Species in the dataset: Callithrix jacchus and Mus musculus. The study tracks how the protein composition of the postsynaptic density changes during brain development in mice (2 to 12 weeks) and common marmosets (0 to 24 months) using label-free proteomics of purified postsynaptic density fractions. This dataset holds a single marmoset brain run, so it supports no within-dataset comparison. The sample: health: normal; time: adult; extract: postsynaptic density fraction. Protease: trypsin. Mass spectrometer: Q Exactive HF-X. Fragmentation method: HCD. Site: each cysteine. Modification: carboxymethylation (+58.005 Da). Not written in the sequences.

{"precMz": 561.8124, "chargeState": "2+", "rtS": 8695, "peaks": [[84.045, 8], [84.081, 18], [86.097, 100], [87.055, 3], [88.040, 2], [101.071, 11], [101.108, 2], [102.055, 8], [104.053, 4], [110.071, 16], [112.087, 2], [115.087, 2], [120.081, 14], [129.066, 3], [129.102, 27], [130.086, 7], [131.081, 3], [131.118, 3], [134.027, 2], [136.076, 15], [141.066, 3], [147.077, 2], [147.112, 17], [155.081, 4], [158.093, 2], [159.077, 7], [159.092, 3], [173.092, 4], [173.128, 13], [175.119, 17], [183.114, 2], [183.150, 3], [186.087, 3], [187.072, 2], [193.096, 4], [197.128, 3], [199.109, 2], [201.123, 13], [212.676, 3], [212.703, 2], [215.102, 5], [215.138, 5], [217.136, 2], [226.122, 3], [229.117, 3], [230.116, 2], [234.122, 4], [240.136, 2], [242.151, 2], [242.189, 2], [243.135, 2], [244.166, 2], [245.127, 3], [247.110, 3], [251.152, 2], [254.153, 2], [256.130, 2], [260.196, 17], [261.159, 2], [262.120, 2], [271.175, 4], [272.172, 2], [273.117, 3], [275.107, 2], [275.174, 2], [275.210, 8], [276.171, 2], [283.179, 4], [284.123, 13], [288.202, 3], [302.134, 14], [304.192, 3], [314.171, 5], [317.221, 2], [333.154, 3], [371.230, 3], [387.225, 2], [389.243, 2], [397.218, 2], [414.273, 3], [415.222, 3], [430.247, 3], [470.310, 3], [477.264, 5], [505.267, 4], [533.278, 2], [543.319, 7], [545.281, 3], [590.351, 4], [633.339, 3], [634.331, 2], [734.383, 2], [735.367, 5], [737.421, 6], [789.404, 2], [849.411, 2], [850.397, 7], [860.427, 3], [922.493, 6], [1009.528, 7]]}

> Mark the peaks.
y1: 147.112
y2: 275.210
y4: 477.264
y5: 590.351
y6: 737.421
y8: 922.493
y9: 1009.528
y9++: 505.267
b2: 201.123
b5: 533.278
y1-H2O: 129.102
y1-NH3: 130.086
b2-H2O: 183.114
b3-H2O: 240.136
a2: 173.128
SGQ internal: 273.117
GQF internal: 333.154
Imm-Q-NH3: 84.045
Imm-K-NH3: 84.081
Imm-L/I: 86.097
Imm-D: 88.040
Imm-Q: 101.071
Imm-K: 101.108
Imm-F: 120.081

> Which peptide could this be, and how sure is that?
ISGQFLSDKK
Probability: 0.99
Alternatives: none found

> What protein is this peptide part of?
1-phosphatidylinositol 4,5-bisphosphate phosphodiesterase beta-1 (Plcb1, Q9Z1B3, Mus musculus), residues 683 to 692; the same sequence is also encoded elsewhere (other genes: 5).

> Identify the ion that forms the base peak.
m/z: 86.097 | Ion: Imm-L/I | Description: the immonium ion of leucine or isoleucine